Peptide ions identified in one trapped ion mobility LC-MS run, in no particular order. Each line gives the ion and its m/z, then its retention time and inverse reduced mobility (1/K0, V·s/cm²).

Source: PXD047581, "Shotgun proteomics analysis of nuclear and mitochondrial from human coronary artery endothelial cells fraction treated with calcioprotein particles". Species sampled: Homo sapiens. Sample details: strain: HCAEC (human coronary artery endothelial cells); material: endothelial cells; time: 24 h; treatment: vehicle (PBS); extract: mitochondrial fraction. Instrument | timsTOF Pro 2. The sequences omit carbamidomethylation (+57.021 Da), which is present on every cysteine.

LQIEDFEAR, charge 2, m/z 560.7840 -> 1/K0 0.880, RT 28.3 min
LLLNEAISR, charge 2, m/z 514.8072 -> 1/K0 0.852, RT 27.8 min
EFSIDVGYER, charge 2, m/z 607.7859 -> 1/K0 0.910, RT 30.7 min
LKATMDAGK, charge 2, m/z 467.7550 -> 1/K0 0.807, RT 8.5 min
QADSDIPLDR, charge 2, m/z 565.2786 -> 1/K0 0.876, RT 17.5 min
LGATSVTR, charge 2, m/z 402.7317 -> 1/K0 0.746, RT 9.9 min
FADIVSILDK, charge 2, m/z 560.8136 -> 1/K0 0.875, RT 44.1 min
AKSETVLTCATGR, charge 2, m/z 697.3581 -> 1/K0 0.950, RT 11.6 min
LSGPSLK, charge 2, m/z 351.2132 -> 1/K0 0.717, RT 12.9 min
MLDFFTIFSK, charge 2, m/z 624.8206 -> 1/K0 0.925, RT 52.6 min
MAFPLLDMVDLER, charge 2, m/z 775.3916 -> 1/K0 1.028, RT 52.8 min
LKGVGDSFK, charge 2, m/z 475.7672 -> 1/K0 0.821, RT 11.7 min
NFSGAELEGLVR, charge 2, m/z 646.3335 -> 1/K0 0.918, RT 35.4 min
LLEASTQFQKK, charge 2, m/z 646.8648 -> 1/K0 0.988, RT 14.4 min
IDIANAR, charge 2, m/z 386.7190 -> 1/K0 0.763, RT 12.9 min
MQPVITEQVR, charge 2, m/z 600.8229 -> 1/K0 0.889, RT 20.7 min
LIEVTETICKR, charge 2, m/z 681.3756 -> 1/K0 0.992, RT 21.3 min
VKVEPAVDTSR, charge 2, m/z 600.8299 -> 1/K0 0.884, RT 11.1 min
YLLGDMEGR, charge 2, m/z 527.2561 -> 1/K0 0.868, RT 25.8 min
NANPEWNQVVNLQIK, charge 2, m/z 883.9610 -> 1/K0 1.071, RT 39.1 min
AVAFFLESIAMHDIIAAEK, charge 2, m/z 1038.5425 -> 1/K0 1.270, RT 51.9 min
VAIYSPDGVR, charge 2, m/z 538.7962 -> 1/K0 0.840, RT 20.6 min
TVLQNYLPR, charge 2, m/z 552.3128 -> 1/K0 0.875, RT 29.5 min
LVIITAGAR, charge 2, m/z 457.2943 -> 1/K0 0.793, RT 23.3 min
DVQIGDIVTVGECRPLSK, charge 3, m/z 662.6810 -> 1/K0 0.897, RT 37.4 min
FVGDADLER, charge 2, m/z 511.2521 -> 1/K0 0.834, RT 18.5 min
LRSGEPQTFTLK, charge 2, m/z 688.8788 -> 1/K0 0.976, RT 17.4 min
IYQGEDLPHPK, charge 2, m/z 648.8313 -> 1/K0 0.964, RT 15.0 min
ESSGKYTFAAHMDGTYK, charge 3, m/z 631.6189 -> 1/K0 0.894, RT 16.8 min
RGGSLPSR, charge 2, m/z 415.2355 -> 1/K0 0.757, RT 7.8 min
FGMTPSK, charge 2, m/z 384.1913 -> 1/K0 0.721, RT 12.2 min
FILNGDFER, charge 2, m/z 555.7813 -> 1/K0 0.881, RT 32.4 min